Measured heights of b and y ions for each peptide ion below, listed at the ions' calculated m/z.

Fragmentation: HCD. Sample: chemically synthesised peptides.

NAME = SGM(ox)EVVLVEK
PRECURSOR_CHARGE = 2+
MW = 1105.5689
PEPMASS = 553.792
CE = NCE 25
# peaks
mz 962.523 intens 90 y8
mz 960.471 intens 60 b9
mz 831.428 intens 140 b8
mz 815.487 intens 930 y7
mz 732.360 intens 170 b7
mz 686.445 intens 580 y6
mz 619.276 intens 170 b6
mz 587.376 intens 730 y5
mz 520.207 intens 270 b5
mz 510.276 intens 190 y9 2+
mz 488.308 intens 360 y4
mz 481.765 intens 1000 y8 2+
mz 421.139 intens 270 b4
mz 375.224 intens 260 y3
mz 292.096 intens 230 b3
mz 276.155 intens 400 y2
mz 147.113 intens 150 y1
mz 145.061 intens 60 b2

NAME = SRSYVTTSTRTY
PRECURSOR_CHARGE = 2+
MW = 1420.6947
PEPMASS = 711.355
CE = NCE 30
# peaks
mz 1178.569 intens 684 y10
mz 1091.537 intens 237 y9
mz 983.479 intens 158 b9
mz 928.473 intens 342 y8
mz 882.432 intens 237 b8
mz 829.405 intens 842 y7
mz 795.400 intens 263 b7
mz 728.357 intens 316 y6
mz 667.839 intens 184 y11 2+
mz 627.310 intens 237 y5
mz 620.818 intens 447 b11 2+
mz 593.304 intens 263 b5
mz 570.294 intens 1000 b10 2+
mz 540.278 intens 132 y4
mz 494.236 intens 132 b4
mz 331.172 intens 132 b3
mz 283.129 intens 395 y2
mz 244.140 intens 342 b2
mz 182.081 intens 211 y1

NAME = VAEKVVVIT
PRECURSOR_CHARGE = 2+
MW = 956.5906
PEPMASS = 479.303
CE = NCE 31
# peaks
mz 858.529 intens 20 y8
mz 838.540 intens 90 b8
mz 787.492 intens 30 y7
mz 725.456 intens 1000 b7
mz 626.387 intens 900 b6
mz 527.319 intens 450 b5
mz 428.250 intens 170 b4
mz 313.697 intens 30 b6 2+
mz 300.155 intens 70 b3
mz 233.150 intens 240 y2
mz 171.113 intens 130 b2
mz 120.066 intens 700 y1

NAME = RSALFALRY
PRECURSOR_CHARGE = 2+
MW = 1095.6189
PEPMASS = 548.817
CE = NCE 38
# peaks
mz 940.525 intens 450 y8
mz 853.493 intens 290 y7
mz 782.456 intens 150 y6
mz 759.451 intens 480 b7
mz 669.372 intens 230 y5
mz 646.367 intens 1000 b6
mz 575.330 intens 530 b5
mz 522.303 intens 130 y4
mz 458.280 intens 480 b8 2+
mz 451.266 intens 50 y3
mz 428.262 intens 310 b4
mz 380.229 intens 10 b7 2+
mz 338.182 intens 80 y2
mz 323.687 intens 50 b6 2+
mz 315.178 intens 60 b3
mz 288.169 intens 20 b5 2+
mz 244.140 intens 60 b2
mz 182.081 intens 140 y1

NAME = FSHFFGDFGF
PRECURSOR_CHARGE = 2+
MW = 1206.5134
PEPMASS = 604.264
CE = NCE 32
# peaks
mz 1042.442 intens 180 b9
mz 985.420 intens 100 b8
mz 838.352 intens 420 b7
mz 723.325 intens 100 b6
mz 666.303 intens 130 b5
mz 519.235 intens 210 b4
mz 419.680 intens 40 b7 2+
mz 372.167 intens 350 b3
mz 370.176 intens 30 y3
mz 235.108 intens 40 b2
mz 223.108 intens 520 y2
mz 166.086 intens 1000 y1

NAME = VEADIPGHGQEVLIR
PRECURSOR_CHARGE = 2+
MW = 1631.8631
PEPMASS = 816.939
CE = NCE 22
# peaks
mz 1232.591 intens 27 b12
mz 1218.695 intens 41 y11
mz 1133.522 intens 27 b11
mz 1105.611 intens 1000 y10
mz 1008.559 intens 41 y9
mz 951.537 intens 27 y8
mz 819.400 intens 68 b8
mz 814.478 intens 96 y7
mz 767.405 intens 27 y14 2+
mz 702.883 intens 164 y13 2+
mz 667.365 intens 68 y12 2+
mz 609.851 intens 315 y11 2+
mz 553.309 intens 479 y10 2+
mz 528.266 intens 233 b5
mz 415.182 intens 164 b4
mz 300.155 intens 27 b3
mz 229.118 intens 41 b2
mz 175.119 intens 55 y1

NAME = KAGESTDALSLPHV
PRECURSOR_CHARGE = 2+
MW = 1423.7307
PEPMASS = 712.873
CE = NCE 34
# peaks
mz 1296.643 intens 30 y13
mz 1225.606 intens 40 y12
mz 1170.600 intens 10 b12
mz 1073.547 intens 190 b11
mz 1039.542 intens 40 y10
mz 960.463 intens 120 b10
mz 952.510 intens 10 y9
mz 873.431 intens 80 b9
mz 851.462 intens 20 y8
mz 760.347 intens 80 b8
mz 736.435 intens 50 y7
mz 689.310 intens 70 b7
mz 665.398 intens 30 y6
mz 654.333 intens 50 b13 2+
mz 574.283 intens 20 b6
mz 552.314 intens 60 y5
mz 480.735 intens 20 b10 2+
mz 473.235 intens 20 b5
mz 465.282 intens 50 y4
mz 437.219 intens 10 b9 2+
mz 386.203 intens 50 b4
mz 352.198 intens 1000 y3
mz 257.161 intens 20 b3
mz 255.145 intens 460 y2
mz 200.139 intens 60 b2
mz 118.086 intens 20 y1

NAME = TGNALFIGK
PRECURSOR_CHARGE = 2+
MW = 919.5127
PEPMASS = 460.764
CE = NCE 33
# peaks
mz 819.472 intens 430 y8
mz 762.451 intens 500 y7
mz 648.408 intens 700 y6
mz 577.371 intens 470 y5
mz 464.287 intens 620 y4
mz 344.156 intens 220 b4
mz 317.218 intens 760 y3
mz 273.119 intens 420 b3
mz 204.134 intens 970 y2
mz 159.076 intens 660 b2
mz 147.113 intens 1000 y1

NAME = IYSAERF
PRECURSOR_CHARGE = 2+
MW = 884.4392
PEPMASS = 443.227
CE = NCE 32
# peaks
mz 772.362 intens 470 y6
mz 609.299 intens 1000 y5
mz 522.267 intens 80 y4
mz 451.230 intens 40 y3
mz 322.187 intens 60 y2
mz 277.155 intens 50 b2

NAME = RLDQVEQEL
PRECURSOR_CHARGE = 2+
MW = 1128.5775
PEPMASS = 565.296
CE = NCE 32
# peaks
mz 998.490 intens 360 b8
mz 869.448 intens 750 b7
mz 741.389 intens 1000 b6
mz 612.346 intens 730 b5
mz 513.278 intens 550 b4
mz 499.749 intens 40 b8 2+
mz 389.203 intens 30 y3
mz 385.219 intens 200 b3
mz 371.198 intens 180 b6 2+
mz 306.677 intens 50 b5 2+
mz 261.145 intens 30 y2
mz 257.143 intens 30 b4 2+
mz 132.102 intens 410 y1

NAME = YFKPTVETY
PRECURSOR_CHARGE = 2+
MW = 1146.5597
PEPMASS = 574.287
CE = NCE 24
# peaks
mz 984.504 intens 120 y8
mz 966.493 intens 680 b8
mz 865.445 intens 960 b7
mz 837.435 intens 630 y7
mz 736.403 intens 330 b6
mz 709.340 intens 260 y6
mz 637.334 intens 40 b5
mz 511.240 intens 20 y4
mz 492.755 intens 10 y8 2+
mz 483.750 intens 470 b8 2+
mz 439.234 intens 90 b3
mz 433.226 intens 150 b7 2+
mz 419.221 intens 50 y7 2+
mz 412.171 intens 90 y3
mz 311.139 intens 300 b2
mz 283.129 intens 1000 y2
mz 182.081 intens 910 y1

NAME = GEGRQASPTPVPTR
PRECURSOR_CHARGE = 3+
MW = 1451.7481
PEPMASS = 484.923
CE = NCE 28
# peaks
mz 884.422 intens 100 b9
mz 767.441 intens 110 y7
mz 698.371 intens 20 y13 2+
mz 686.322 intens 320 b7
mz 670.388 intens 50 y6
mz 633.849 intens 50 y12 2+
mz 599.290 intens 70 b6
mz 569.341 intens 1000 y5
mz 528.253 intens 20 b5
mz 491.241 intens 20 b10 2+
mz 472.288 intens 70 y4
mz 463.259 intens 100 y9 2+
mz 442.715 intens 170 b9 2+
mz 400.194 intens 20 b4
mz 392.191 intens 130 b8 2+
mz 384.224 intens 60 y7 2+
mz 373.219 intens 410 y3
mz 343.664 intens 60 b7 2+
mz 300.148 intens 10 b6 2+
mz 285.174 intens 230 y5 2+
mz 187.113 intens 20 y3 2+
mz 187.071 intens 40 b2
mz 175.119 intens 30 y1

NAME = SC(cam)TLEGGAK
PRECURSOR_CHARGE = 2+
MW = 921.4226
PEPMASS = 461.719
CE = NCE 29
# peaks
mz 835.398 intens 20 y8
mz 675.367 intens 1000 y7
mz 574.320 intens 320 y6
mz 461.235 intens 350 y5
mz 418.203 intens 140 y8 2+
mz 349.118 intens 50 b3
mz 332.193 intens 170 y4
mz 287.663 intens 20 y6 2+
mz 275.171 intens 10 y3
mz 248.070 intens 260 b2
mz 218.150 intens 10 y2
mz 147.113 intens 70 y1